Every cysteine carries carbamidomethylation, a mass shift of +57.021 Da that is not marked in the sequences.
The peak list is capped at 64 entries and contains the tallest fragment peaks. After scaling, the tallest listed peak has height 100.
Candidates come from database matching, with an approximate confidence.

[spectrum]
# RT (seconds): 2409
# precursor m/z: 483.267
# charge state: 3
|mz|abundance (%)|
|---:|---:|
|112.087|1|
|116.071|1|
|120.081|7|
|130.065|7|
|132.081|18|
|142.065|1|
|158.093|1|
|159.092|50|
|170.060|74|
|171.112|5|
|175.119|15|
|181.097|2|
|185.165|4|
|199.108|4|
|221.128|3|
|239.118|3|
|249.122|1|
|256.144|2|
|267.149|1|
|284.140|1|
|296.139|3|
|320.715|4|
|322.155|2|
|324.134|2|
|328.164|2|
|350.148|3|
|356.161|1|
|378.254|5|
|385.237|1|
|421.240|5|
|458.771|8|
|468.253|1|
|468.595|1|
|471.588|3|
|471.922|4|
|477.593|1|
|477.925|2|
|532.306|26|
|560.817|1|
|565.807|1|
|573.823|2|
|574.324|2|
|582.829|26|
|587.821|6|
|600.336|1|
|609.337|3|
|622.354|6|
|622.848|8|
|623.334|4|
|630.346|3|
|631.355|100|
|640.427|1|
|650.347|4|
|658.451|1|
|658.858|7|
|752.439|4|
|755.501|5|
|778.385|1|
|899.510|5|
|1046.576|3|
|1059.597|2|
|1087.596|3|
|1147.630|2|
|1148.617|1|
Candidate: WPTFFERPLVR
Confidence: 99%
Modified residues: none
Share of listed intensity explained: 63%
Observed mass: 1446.779 Da
Residues whose order the peaks leave open: R7-V10
Peak assignments:
* 631.355 = y10^2
* 159.092 = imm(W)
* 582.829 = y9^2
* 532.306 = y8^2
* 175.119 = y1
* 458.771 = y7^2
* 622.848 = y10-NH3^2
* 120.081 = imm(F)
* 622.354 = y10-H2O^2
* 899.510 = y7-NH3
* 421.240 = y10^3
* 171.112 = int. PT-CO
* 320.715 = y5^2
* 199.108 = int. PT
* 752.439 = y6-NH3
* 1046.576 = y8-NH3
* 221.128 = int. TF-CO
* 181.097 = int. PT-H2O
* 574.324 = y9-H2O^2 13C
* 1147.630 = y9-NH3
* 573.823 = y9-H2O^2
* 256.144 = a2
* 477.925 = precursor-NH3^3 13C
* 640.427 = y5
* 249.122 = int. TF
* 477.593 = precursor-NH3^3
* 158.093 = y1-NH3
* 778.385 = int. PTFFER
* 385.237 = y6^2
* 284.140 = b2
* 112.087 = imm(R-NH3)

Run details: Source organism: Homo sapiens. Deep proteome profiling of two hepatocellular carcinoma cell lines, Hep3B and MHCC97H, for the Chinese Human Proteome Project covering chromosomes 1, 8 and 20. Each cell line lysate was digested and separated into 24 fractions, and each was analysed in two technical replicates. Sample details: run type: fraction series; strain: MHCC97H; material: cells; health: hepatocellular carcinoma; method: Q Exactive, data-dependent LC-MS/MS; fraction: fraction 20. Fragmented by HCD.